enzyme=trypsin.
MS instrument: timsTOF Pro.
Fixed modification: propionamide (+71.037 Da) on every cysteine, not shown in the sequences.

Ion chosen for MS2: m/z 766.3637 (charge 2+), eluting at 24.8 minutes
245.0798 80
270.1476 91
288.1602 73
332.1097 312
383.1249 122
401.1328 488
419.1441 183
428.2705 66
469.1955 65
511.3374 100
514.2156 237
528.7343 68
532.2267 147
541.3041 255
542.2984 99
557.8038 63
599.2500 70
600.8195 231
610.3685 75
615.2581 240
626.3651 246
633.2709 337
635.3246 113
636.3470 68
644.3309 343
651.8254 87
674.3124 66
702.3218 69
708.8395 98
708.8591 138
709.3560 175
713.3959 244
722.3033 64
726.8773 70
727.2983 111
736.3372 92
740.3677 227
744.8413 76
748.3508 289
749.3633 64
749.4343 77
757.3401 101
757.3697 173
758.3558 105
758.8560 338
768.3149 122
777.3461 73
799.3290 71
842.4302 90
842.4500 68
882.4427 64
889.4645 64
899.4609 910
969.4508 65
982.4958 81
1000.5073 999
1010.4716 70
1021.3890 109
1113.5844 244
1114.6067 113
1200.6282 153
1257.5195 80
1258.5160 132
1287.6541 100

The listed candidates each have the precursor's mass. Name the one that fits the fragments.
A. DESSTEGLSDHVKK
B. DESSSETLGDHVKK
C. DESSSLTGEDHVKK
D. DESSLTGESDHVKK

Answer D: DESSLTGESDHVKK. For the b and y ions, the match counts are 14 for A, 13 for B, 13 for C and 19 for D.

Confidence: 0.99
What each peak is:
511.3374,y(4)
626.3651,y(5)
713.3959,y(6)
842.4302,y(7)
899.4609,y(8)
1000.5073,y(9)
1113.5844,y(10)
1200.6282,y(11)
600.8195,y(11)++
1287.6541,y(12)
644.3309,y(12)++
708.8591,y(13)++
245.0798,b(2)
332.1097,b(3)
419.1441,b(4)
532.2267,b(5)
633.2709,b(6)
1021.3890,b(10)
1257.5195,b(12)
882.4427,y(8)-NH3
982.4958,y(9)-H2O
635.3246,y(12)-H2O++
401.1328,b(4)-H2O
514.2156,b(5)-H2O
615.2581,b(6)-H2O
757.3697,precursor-H2O++
709.3560,y(13)++ isotope